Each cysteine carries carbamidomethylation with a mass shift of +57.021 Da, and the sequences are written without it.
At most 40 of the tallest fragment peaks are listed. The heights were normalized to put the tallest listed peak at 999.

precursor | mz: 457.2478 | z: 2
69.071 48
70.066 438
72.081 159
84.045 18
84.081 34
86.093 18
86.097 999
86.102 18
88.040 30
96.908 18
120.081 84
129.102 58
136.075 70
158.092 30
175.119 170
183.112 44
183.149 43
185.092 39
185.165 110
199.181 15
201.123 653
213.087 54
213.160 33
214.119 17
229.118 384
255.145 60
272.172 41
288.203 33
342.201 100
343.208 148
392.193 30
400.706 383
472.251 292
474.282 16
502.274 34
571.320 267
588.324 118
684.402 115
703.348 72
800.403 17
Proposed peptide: IPDNWLR (99%)
Modifications: none
Elemental formula: C42H64N12O11
Monoisotopic mass: 912.4818 Da
Precursor mass error: -0.8 ppm
Intensity explained: 47%
Backbone bonds with an ion: 6 of 6
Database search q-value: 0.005
Explained peaks: 175.119 (y1), 288.203 (y2), 474.282 (y3), 588.324 (y4), 703.348 (y5), 800.403 (y6), 400.706 (y6 2+), 158.092 (y1-NH3), 392.193 (y6-NH3 2+), 183.149 (a2), 185.092 (int(PD-CO)), 213.087 (int(PD)), 70.066 (immonium P), 86.097 (immonium L/I), 88.040 (immonium D)

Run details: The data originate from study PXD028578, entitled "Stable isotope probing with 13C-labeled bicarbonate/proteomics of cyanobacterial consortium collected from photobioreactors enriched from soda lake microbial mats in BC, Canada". Organism of origin: Phormidium sp. OSCR. The peptides result from digestion with trypsin. Mass spectrometer Q Exactive, fragmentation HCD.